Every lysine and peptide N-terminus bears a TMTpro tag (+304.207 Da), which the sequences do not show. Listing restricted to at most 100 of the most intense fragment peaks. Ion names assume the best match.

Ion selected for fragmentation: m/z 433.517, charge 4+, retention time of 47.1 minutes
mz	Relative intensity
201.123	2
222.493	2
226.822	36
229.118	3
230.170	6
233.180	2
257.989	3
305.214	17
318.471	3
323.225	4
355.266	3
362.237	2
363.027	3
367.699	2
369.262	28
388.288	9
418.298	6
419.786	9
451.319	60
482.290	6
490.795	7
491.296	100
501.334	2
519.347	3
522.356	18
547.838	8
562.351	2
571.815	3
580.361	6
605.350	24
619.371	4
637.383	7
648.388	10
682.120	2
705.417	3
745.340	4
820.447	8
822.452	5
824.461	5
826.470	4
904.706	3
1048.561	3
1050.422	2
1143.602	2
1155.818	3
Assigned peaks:
- 451.319: y1
- 522.356: y2
- 637.383: y3
- 369.262: b1^2
- 491.296: b3^2
- 547.838: b4^2
- 605.350: b5^2
- 619.371: y3-18
- 482.290: b3-18^2
- 201.123: internal DL-28
- 229.118: internal DL
- 305.214: cleaved tag
Best hit: KEDLDAK
Estimated confidence: firm
Elemental formula: C58[13C]21H134N12[15N]6O23
Share of listed intensity explained: 62%
Bonds covered: 5 of 6
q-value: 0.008
Precursor neutral mass: 1730.039 Da

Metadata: Sample source (organism): Bdellovibrio bacteriovorus HD100. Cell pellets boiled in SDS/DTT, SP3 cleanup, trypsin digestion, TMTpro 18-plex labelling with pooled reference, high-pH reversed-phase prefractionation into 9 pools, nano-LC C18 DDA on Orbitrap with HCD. Sample conditions: strain: HD100 and K-12 MG1655; material: cell pellet; genotype: wild type; medium: Ca/HEPES buffer. The digesting enzyme was trypsin. The measurements were made on Orbitrap Fusion Lumos.